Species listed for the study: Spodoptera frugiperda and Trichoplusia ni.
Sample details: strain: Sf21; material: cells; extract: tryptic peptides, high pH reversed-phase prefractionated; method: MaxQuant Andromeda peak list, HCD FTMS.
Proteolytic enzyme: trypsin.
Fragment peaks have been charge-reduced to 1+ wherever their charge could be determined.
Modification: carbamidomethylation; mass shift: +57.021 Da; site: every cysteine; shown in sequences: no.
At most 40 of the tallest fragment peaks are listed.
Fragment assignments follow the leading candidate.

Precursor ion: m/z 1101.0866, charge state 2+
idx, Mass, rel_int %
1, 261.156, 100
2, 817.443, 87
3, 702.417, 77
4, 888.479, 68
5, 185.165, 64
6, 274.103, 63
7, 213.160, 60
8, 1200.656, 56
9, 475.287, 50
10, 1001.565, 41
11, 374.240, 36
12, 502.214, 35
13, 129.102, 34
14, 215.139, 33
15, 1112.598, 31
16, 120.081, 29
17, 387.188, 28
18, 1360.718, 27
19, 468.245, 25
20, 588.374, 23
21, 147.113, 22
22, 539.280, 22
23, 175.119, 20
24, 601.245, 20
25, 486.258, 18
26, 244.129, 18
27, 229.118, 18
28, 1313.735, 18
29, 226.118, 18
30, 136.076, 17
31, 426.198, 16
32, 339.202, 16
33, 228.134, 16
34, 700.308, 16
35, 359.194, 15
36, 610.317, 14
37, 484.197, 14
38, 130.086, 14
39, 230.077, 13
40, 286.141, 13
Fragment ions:
- y1, 147.113
- y2, 261.156
- y3, 374.240
- y4, 475.287
- y5, 588.374
- y6, 702.417
- y7, 817.443
- y8, 888.479
- y9, 1001.565
- y11, 1200.656
- y12, 1313.735
- b2, 213.160
- b5, 486.258
- y1-H2O, 129.102
- y1-NH3, 130.086
- y2-NH3, 244.129
- y10-NH3, 1112.598
- b5-H2O, 468.245
- a2, 185.165
- internal LT, 215.139
- internal NL, 228.134
- internal DL, 229.118
- internal N[+0.9840]N, 230.077
- internal TGD, 274.103
- internal GDL, 286.141
- internal SSLA, 359.194
- internal LTGD, 387.188
Call: VLTGDLDSSLAQLAN[+0.9840]NLTINK
Chance of being right: 95%
Mods: deamidation on N15 | Bonds covered: 13 of 20 | Measured neutral mass: 2200.159 Da